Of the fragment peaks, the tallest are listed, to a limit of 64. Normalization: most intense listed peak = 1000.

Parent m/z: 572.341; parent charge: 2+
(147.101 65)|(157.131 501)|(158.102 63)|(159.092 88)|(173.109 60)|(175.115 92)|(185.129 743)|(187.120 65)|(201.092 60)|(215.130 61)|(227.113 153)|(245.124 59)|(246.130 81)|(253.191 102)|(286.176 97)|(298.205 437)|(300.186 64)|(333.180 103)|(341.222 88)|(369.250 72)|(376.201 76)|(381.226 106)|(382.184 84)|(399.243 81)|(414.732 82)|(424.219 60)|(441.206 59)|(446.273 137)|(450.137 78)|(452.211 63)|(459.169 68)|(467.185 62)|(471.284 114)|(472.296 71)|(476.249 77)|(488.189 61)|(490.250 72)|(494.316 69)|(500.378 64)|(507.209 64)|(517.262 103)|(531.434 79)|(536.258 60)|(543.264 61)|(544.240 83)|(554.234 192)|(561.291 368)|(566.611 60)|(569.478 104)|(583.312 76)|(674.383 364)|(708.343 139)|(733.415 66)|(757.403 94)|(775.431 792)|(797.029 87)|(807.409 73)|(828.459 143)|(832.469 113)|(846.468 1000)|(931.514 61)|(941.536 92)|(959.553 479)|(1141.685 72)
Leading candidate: ALLATIDIASR
Estimated confidence: confident
Alternatives: -
Formula: C50H90N14O16 | Bond coverage: 5 of 10 | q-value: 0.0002 | Source protein: Uncharacterized protein (TGME49_215380, S8ESR9) | Organism: Toxoplasma gondii | Precursor neutral mass: 1142.667 Da
Fragment annotation:
(147.101 65) ?|(157.131 501) a2|(158.102 63) ?|(159.092 88) ?|(173.109 60) ?|(175.115 92) ?|(185.129 743) b2|(187.120 65) ?|(201.092 60) ?|(215.130 61) ?|(227.113 153) ?|(245.124 59) y2-NH3|(246.130 81) ?|(253.191 102) ?|(286.176 97) internal-LAT|(298.205 437) ?|(300.186 64) ?|(333.180 103) ?|(341.222 88) ?|(369.250 72) b4|(376.201 76) ?|(381.226 106) ?|(382.184 84) ?|(399.243 81) ?|(414.732 82) y8-H2O^2|(424.219 60) ?|(441.206 59) ?|(446.273 137) y4|(450.137 78) ?|(452.211 63) ?|(459.169 68) ?|(467.185 62) ?|(471.284 114) ?|(472.296 71) ?|(476.249 77) ?|(488.189 61) ?|(490.250 72) ?|(494.316 69) ?|(500.378 64) ?|(507.209 64) ?|(517.262 103) ?|(531.434 79) ?|(536.258 60) ?|(543.264 61) ?|(544.240 83) ?|(554.234 192) ?|(561.291 368) ?|(566.611 60) ?|(569.478 104) ?|(583.312 76) ?|(674.383 364) y6|(708.343 139) ?|(733.415 66) ?|(757.403 94) ?|(775.431 792) y7|(797.029 87) ?|(807.409 73) ?|(828.459 143) y8-H2O|(832.469 113) ?|(846.468 1000) y8|(931.514 61) ?|(941.536 92) y9-H2O|(959.553 479) y9|(1141.685 72) ?

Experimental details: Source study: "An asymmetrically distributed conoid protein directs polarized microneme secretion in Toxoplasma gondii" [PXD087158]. Sampled organism(s): Toxoplasma gondii ME49. Conditions of this sample: extract: streptavidin enrichment of biotinylated proteins, in-gel tryptic digest. Proteins were subjected to digestion with trypsin.